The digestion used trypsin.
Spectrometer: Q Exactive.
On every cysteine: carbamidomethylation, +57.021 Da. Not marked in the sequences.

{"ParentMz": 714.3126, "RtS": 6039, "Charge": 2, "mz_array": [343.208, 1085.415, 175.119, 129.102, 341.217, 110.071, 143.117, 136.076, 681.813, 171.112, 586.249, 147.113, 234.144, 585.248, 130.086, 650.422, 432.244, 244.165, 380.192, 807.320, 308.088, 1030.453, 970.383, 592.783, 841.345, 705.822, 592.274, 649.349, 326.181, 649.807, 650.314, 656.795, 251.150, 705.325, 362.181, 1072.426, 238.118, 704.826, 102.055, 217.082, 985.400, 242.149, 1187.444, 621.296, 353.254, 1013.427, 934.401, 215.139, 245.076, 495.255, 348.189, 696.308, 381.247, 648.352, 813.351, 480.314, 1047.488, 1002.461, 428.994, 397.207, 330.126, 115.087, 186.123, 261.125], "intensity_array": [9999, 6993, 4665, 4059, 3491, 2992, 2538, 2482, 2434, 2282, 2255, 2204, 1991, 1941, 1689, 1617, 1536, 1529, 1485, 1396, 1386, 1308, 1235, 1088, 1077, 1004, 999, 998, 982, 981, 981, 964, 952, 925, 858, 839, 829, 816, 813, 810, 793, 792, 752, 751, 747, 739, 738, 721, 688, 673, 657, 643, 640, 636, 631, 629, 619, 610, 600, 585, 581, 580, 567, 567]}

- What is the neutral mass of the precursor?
  A neutral mass of 1426.611 Da follows from (m/z − 1.00728) × 2.

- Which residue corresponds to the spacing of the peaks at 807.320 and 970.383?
  Here the gap is 163.063, a match for tyrosine (Y) with its residue mass of 163.063.

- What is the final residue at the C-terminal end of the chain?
  Arginine (R)

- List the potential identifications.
  DEYRQDYDPAR, probability 0.99

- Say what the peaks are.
  102.055  Imm-E
136.076  Imm-Y
175.119  y(1)
217.082  a(2)
245.076  b(2)
326.181  y(3)-NH3
343.208  y(3)
592.274  y(9)++
621.296  y(5)
656.795  y(10)++
807.320  b(6)
970.383  b(7)
1002.461  y(8)-H2O
1085.415  b(8)